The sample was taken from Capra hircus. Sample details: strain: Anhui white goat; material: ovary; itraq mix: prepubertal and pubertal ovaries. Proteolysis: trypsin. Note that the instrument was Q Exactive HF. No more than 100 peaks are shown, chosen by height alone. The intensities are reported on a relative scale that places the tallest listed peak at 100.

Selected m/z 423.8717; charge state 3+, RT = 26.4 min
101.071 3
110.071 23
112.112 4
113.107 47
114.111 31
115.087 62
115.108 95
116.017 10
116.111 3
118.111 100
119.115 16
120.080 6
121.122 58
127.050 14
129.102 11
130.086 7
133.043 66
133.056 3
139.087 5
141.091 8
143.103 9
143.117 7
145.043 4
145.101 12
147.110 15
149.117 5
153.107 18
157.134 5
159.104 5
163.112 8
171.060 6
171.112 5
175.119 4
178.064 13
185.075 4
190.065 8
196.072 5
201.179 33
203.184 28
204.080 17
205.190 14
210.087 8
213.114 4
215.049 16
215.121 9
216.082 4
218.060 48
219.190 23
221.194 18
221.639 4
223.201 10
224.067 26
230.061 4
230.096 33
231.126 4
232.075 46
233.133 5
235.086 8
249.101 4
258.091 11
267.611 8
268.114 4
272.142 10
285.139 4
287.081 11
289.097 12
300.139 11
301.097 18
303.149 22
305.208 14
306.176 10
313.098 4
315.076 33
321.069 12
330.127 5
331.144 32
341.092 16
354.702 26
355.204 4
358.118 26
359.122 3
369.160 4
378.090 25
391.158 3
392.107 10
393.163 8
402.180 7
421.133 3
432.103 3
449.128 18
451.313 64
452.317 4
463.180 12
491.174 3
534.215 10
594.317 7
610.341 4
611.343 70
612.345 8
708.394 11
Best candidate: AC(cam)C(cam)GIPC(cam)K(itraq8)
Estimated probability: 0.98
Modifications: carbamidomethylation on C2, carbamidomethylation on C3, carbamidomethylation on C7 and an iTRAQ 8-plex tag on K8
Calculated mass: 1268.5982 Da
Error: -3.9 ppm
Bonds covered: 6 of 7
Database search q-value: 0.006
Neutral mass: 1268.593 Da
Fragment ions:
- 113.107: reporter ion
- 114.111: reporter ion
- 115.108: reporter ion
- 116.111: reporter ion
- 118.111: reporter ion
- 119.115: reporter ion
- 121.122: reporter ion
- 133.043: Imm-C(cam)
- 204.080: a2
- 232.075: b2
- 305.208: tag ion
- 306.176: y2++
- 354.702: y3++
- 355.204: y3++ 13C
- 378.090: internal C(cam)C(cam)G
- 392.107: b3
- 421.133: a4
- 449.128: b4
- 451.313: y1
- 452.317: y1 13C
- 491.174: internal C(cam)C(cam)GI
- 594.317: y2-NH3
- 611.343: y2
- 612.345: y2 13C
- 708.394: y3